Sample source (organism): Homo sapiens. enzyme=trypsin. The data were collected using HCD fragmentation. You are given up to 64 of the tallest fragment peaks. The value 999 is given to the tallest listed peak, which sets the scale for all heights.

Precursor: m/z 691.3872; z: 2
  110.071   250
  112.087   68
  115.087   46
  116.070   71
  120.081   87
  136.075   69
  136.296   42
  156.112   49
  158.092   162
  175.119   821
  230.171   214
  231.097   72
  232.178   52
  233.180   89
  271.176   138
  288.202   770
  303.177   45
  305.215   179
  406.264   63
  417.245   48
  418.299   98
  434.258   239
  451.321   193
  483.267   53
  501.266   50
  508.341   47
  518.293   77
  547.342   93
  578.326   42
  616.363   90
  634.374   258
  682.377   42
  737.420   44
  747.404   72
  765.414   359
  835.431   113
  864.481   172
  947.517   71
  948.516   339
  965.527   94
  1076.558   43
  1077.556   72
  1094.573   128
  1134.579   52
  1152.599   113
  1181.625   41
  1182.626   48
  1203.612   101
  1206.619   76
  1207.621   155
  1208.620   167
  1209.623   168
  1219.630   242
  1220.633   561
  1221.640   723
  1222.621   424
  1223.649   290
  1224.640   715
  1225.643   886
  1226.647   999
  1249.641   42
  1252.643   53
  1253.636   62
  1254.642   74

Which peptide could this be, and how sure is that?
(tmtpro)-ELSMVTELR 0.99

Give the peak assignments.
{"imm(R-NH3)": 112.087, "y1-NH3": 158.092, "y1": 175.119, "y2-NH3": 271.176, "y2": 288.202, "cleaved tag": 305.215, "a1": 406.264, "y3": 417.245, "b1": 434.258, "y4-NH3": 501.266, "y4": 518.293, "b2": 547.342, "b3-H2O": 616.363, "b3": 634.374, "precursor-H2O++": 682.377, "a4": 737.420, "b4-H2O": 747.404, "b4": 765.414, "y7": 835.431, "b5": 864.481, "b6-H2O": 947.517, "y8": 948.516, "b6": 965.527, "b7-H2O": 1076.558, "b7": 1094.573}

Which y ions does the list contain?
y1, y2, y3, y4, y7 and y8.

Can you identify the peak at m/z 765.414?
The ion observed at m/z 765.414 is b4. It represents the first 4 residues (ELSM), charge 1+.

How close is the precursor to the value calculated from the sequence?
Theory gives m/z 691.3876; the error is then -0.6 ppm.

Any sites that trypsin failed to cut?
None present.